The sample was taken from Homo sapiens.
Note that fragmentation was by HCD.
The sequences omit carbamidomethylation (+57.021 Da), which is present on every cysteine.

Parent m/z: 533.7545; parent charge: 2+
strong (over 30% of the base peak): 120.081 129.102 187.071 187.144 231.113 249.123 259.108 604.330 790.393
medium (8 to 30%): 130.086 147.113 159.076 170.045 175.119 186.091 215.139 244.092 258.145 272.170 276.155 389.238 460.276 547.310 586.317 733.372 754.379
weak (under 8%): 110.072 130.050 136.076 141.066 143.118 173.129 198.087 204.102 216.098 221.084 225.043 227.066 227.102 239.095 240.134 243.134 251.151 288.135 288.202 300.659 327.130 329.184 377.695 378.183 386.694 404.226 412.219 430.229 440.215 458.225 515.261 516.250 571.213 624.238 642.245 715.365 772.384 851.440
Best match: EFGEGSALEK
Reliability: 99%
Chemical formula: C46H71N11O18
Monoisotopic mass: 1065.4979 Da
Precursor error: -3.2 ppm
Bond coverage: 8 of 9
Measured neutral mass: 1065.494 Da
Peak assignments: 120.081 = F immonium; 129.102 = y1-H2O; 130.086 = y1-NH3; 141.066 = int SA-H2O; 147.113 = y1; 159.076 = int SA; 187.071 = int GE; 198.087 = int GSA-H2O; 215.139 = int LE-CO; 216.098 = int GSA; 243.134 = int LE; 244.092 = int GEG; 249.123 = a2; 258.145 = y2-H2O; 259.108 = b2-H2O; 276.155 = y2; 329.184 = int GSAL; 386.694 = y8-H2O++; 389.238 = y3; 460.276 = y4; 547.310 = y5; 586.317 = y6-H2O; 604.330 = y6; 715.365 = y7-H2O; 733.372 = y7; 772.384 = y8-H2O; 790.393 = y8